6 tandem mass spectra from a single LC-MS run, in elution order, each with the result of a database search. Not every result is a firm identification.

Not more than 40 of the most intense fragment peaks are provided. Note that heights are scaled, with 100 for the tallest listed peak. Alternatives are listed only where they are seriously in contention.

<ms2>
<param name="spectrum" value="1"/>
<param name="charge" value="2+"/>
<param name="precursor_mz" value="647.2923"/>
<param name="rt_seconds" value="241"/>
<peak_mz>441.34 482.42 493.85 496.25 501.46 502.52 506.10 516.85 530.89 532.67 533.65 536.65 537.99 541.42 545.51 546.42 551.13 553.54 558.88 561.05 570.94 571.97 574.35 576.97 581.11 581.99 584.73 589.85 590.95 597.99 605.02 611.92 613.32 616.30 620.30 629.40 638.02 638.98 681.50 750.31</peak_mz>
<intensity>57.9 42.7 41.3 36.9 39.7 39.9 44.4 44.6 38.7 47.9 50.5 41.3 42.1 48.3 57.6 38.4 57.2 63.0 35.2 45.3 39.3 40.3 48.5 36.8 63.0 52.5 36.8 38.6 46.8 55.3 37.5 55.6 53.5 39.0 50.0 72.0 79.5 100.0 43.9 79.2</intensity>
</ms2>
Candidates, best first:
  MGNGALHGDHQ(deam)R (fairly high)
Precursor mass error: +1.6 ppm
Observed mass: 1292.570 Da
Assignments: y3 (441.34), y5 (613.32), y6 (750.31)

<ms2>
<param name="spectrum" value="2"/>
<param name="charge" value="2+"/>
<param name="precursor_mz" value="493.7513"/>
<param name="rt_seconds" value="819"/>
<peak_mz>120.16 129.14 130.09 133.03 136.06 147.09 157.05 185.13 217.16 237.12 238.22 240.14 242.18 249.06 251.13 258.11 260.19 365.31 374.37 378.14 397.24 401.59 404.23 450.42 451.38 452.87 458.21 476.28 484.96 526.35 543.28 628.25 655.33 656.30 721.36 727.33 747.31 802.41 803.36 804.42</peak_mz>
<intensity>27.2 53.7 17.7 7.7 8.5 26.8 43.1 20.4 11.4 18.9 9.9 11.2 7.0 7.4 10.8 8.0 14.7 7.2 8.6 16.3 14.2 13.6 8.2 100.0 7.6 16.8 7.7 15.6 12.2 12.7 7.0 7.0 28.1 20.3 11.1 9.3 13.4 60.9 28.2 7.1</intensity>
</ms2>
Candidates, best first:
  SPFEQ(deam)HIK (high)
Precursor mass error: +1.2 ppm
Observed mass: 985.488 Da
Assignments: y1 (147.09), y2 (260.19), y3 (397.24), y4 (526.35), y5 (655.33), y6 (802.41), y7^2+ (450.42), b2 (185.13), b6 (727.33), y1-H2O (129.14), y2-H2O (242.18), a2 (157.05), precursor-H2O^2+ (484.96), imm F (120.16), y6 13C (803.36)

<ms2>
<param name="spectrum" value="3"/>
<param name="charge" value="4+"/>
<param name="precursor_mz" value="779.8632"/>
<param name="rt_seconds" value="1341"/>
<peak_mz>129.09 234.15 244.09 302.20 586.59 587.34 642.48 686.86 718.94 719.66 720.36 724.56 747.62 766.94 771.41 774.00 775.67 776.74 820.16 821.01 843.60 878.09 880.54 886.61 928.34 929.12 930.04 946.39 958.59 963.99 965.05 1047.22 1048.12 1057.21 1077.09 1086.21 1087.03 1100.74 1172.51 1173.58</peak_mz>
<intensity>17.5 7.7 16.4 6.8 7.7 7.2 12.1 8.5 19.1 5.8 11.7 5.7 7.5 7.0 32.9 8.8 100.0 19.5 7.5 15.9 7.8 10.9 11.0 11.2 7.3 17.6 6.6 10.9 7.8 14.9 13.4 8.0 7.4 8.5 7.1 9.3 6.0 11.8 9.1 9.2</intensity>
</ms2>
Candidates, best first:
  EDSKEAEKSGEATDGARPQALPEPMQ(deam)ESK (fairly high)
Precursor mass error: -0.5 ppm
Observed mass: 3115.424 Da
Assignments: y2 (234.15), y6 (720.36), y8 (946.39), y16^2+ (878.09), y18^2+ (963.99), y20^2+ (1057.21), y21^2+ (1100.74), y24^3+ (843.60), y25^3+ (886.61), b20^3+ (686.86), b21^2+ (1086.21), b21^3+ (724.56), y1-H2O (129.09), b7-H2O (771.41), b11-H2O (1172.51), b11-NH3 (1173.58), b21-H2O^2+ (1077.09), precursor-H2O^4+ (775.67)

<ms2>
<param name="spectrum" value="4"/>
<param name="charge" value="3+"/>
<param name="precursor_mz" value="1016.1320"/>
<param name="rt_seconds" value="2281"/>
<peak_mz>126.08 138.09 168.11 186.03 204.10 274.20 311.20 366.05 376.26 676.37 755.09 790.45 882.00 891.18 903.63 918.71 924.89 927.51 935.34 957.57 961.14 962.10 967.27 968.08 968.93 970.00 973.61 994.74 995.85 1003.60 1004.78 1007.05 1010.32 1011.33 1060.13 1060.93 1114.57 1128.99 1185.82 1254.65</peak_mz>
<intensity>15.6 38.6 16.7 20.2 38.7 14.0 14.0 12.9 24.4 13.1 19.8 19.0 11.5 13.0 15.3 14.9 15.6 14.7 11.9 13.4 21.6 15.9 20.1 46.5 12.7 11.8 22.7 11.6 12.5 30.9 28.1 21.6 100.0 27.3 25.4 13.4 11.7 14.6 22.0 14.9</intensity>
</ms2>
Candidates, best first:
  SRWQQGN(deam)VFSC(cam)SVMHEALHNHYTQK picked at isotope +1 (low)
  SRWQ(deam)QGNVFSC(cam)SVMHEALHNHYTQK picked at isotope +1 (very low)
  SRWQEGNVFSC(cam)SVMHEALHNHYTQK picked at isotope +1 (very low)
Observed mass: 3045.374 Da (M+1 peak)
Assignments (top candidate): y2^2+ (138.09), y3 (376.26), y5 (676.37), y6 (790.45), y7 (927.51), y12^2+ (755.09), b8 (957.57), b15^2+ (903.63), b16^2+ (968.08), b17^2+ (1003.60), b18^2+ (1060.13), b19^2+ (1128.99), b20^2+ (1185.82), b17-H2O^2+ (994.74)

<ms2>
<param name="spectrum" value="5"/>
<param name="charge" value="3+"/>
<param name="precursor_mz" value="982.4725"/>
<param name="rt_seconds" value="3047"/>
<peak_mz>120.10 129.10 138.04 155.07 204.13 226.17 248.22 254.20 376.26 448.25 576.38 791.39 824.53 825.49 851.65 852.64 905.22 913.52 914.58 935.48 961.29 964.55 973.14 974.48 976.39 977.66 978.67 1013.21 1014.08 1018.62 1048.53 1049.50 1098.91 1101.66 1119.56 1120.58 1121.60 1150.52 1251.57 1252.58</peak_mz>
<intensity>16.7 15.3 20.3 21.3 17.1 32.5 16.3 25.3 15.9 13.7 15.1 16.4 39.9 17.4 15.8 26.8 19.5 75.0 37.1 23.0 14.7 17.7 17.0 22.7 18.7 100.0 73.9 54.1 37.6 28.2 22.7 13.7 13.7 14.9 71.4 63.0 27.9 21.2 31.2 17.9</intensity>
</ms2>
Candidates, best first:
  KLSENTDFLAPGVSSFTDSN(deam)QQESITK picked at isotope +1 (low)
  KLSENTDFLAPGVSSFTDSNQ(deam)QESITK picked at isotope +1 (very low)
Observed mass: 2944.396 Da (M+1 peak)
Assignments (top candidate): y2 (248.22), y4 (448.25), y10 (1150.52), y11 (1251.57), y17^2+ (913.52), b8 (935.48), b9 (1048.53), b10 (1119.56), y1-H2O (129.10), precursor-H2O^3+ (976.39), imm F (120.10), b9 13C (1049.50), y11 13C (1252.58)

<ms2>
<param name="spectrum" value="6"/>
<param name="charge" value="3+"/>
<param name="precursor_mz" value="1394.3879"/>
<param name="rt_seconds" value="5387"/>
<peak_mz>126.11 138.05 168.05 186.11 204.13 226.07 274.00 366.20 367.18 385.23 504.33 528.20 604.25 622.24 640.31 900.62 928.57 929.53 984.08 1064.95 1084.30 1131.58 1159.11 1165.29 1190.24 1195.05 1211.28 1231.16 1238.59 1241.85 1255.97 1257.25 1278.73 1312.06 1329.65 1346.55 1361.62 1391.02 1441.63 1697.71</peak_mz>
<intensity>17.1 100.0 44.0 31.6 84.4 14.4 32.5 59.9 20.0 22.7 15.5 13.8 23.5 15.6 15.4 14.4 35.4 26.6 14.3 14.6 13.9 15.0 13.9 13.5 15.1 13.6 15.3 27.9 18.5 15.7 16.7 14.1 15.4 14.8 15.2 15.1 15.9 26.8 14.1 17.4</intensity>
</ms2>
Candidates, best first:
  QVIIRVLELLTEDMTLIGEAISTDIWDDSSLFGIDMK picked at isotope +1 (very low)
  VFEM(ox)VEALQEHPRDPNQILIGYSRGLVVIWDLQGSR (very low)
More than one sequence is compatible with the scan.
Observed mass: 4180.142 Da (M+1 peak)
Assignments (top candidate): y24^2+ (1329.65), b11 (1278.73), b11^2+ (640.31), b19^2+ (1084.30)

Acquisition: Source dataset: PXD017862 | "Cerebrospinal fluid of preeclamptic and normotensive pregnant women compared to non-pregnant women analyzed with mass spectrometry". The sample under study is from Homo sapiens. The study asks whether pregnancy-related proteins in cerebrospinal fluid are associated with preeclampsia. CSF collected at spinal anesthesia from preeclamptic women, normotensive pregnant women and non-pregnant women was compared by label-free proteomics. Digestion protease: trypsin. Mass spectrometer Orbitrap Fusion Lumos, fragmentation HCD. MS2 resolution: low (0.5 m/z tolerance).